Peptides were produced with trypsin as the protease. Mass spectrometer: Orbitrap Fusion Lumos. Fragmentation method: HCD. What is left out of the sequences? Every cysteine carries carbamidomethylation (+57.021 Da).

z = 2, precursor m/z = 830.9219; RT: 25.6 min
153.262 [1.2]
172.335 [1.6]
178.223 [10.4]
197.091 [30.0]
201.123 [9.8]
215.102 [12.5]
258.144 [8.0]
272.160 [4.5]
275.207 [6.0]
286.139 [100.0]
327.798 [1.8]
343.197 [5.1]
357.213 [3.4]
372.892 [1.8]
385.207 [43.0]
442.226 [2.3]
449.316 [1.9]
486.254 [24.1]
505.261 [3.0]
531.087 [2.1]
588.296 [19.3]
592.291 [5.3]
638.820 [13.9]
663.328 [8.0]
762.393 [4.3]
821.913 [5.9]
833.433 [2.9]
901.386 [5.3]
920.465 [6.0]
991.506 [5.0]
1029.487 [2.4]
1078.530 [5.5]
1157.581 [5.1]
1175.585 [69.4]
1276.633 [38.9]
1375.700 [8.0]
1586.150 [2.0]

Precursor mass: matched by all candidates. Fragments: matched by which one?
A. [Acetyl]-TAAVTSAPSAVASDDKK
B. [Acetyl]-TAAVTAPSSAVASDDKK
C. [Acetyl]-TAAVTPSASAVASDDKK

It's C: [Acetyl]-TAAVTPSASAVASDDKK.

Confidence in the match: secure, 99%
Peak labels: b2-H2O 197.091 | VT internal 201.123 | b2 215.102 | a3 258.144 | AVT internal 272.160 | y2 275.207 | b3 286.139 | AAVT internal 343.197 | a4 357.213 | b4 385.207 | b5 486.254 | y4 505.261 | y12++ 588.296 | y5 592.291 | y13++ 638.820 | y6 663.328 | y7 762.393 | prec-H2O++ 821.913 | y8 833.433 | y9 920.465 | y10 991.506 | y11 1078.530 | y12-H2O 1157.581 | y12 1175.585 | y13 1276.633 | y14 1375.700